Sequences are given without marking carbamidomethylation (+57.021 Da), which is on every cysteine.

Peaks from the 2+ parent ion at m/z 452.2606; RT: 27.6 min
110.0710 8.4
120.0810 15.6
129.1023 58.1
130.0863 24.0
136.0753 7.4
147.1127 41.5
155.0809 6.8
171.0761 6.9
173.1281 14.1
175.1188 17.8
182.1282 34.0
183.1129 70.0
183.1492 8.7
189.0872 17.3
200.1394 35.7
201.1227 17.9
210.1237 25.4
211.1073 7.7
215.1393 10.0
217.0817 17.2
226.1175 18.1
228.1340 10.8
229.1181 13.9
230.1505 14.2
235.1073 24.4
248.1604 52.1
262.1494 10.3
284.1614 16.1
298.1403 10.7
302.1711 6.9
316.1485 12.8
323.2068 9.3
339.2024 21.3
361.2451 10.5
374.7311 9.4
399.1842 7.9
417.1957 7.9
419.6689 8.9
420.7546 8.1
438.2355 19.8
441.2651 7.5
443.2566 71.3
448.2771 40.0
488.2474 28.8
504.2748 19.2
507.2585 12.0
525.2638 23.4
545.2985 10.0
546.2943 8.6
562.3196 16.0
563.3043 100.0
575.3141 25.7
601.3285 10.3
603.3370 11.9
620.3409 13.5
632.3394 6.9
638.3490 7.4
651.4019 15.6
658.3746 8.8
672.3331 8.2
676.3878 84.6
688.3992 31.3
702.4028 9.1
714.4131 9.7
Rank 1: QVIDSLTK
ID confidence: confident
Alternatives: -
Chemical formula: C39H70N10O14 | Intensity explained: 63% | Observed mass: 902.507 Da
Ion assignments: 129.1023: y1-H2O, 130.0863: y1-NH3, 147.1127: y1, 173.1281: internal SL-CO, 183.1129: internal SL-H2O, 200.1394: a2, 201.1227: internal SL, 210.1237: b2-H2O, 211.1073: b2-NH3, 215.1393: internal LT, 228.1340: b2, 229.1181: internal ID, 230.1505: y2-H2O, 248.1604: y2, 284.1614: internal SLT-H2O, 298.1403: internal IDS-H2O, 302.1711: internal SLT, 316.1485: internal IDS, 323.2068: b3-H2O, 361.2451: y3, 417.1957: internal DSLT, 438.2355: b4-H2O, 443.2566: precursor-H2O^2, 448.2771: y4, 525.2638: b5-H2O, 545.2985: y5-H2O, 563.3043: y5, 638.3490: b6-H2O, 658.3746: y6-H2O, 676.3878: y6

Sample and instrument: Dissociation method: HCD. Material: synthetic peptides.